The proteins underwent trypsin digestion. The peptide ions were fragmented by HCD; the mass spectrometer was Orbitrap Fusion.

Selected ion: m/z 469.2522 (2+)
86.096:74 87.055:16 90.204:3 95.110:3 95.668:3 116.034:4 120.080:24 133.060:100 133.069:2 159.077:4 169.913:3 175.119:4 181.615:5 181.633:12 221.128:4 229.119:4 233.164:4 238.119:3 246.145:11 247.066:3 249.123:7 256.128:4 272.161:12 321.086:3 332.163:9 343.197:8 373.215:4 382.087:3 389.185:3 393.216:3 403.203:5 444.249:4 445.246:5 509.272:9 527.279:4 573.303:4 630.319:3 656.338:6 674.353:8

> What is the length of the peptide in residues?
Residues: 9.

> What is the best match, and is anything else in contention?
TGIATTFIN
Confidence: very strong

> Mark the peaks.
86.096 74 immonium L/I
87.055 16 immonium N
90.204 3 ?
95.110 3 ?
95.668 3 ?
116.034 4 y1-NH3
120.080 24 immonium F
133.060 100 y1
133.069 2 ?
159.077 4 b2
169.913 3 ?
175.119 4 ?
181.615 5 ?
181.633 12 ?
221.128 4 internal-TF-CO
229.119 4 y2-NH3
233.164 4 ?
238.119 3 ?
246.145 11 y2
247.066 3 ?
249.123 7 internal-TF
256.128 4 ?
272.161 12 b3
321.086 3 ?
332.163 9 ?
343.197 8 b4
373.215 4 ?
382.087 3 ?
389.185 3 ?
393.216 3 y3
403.203 5 ?
444.249 4 b5
445.246 5 ?
509.272 9 ?
527.279 4 b6-H2O
573.303 4 ?
630.319 3 ?
656.338 6 ?
674.353 8 b7-H2O

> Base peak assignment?
You are looking at y1 at m/z 133.060, which corresponds to the last residue (N), charge 1+.

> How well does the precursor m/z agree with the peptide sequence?
Referenced to the computed m/z of 469.2531, the error is -1.9 ppm.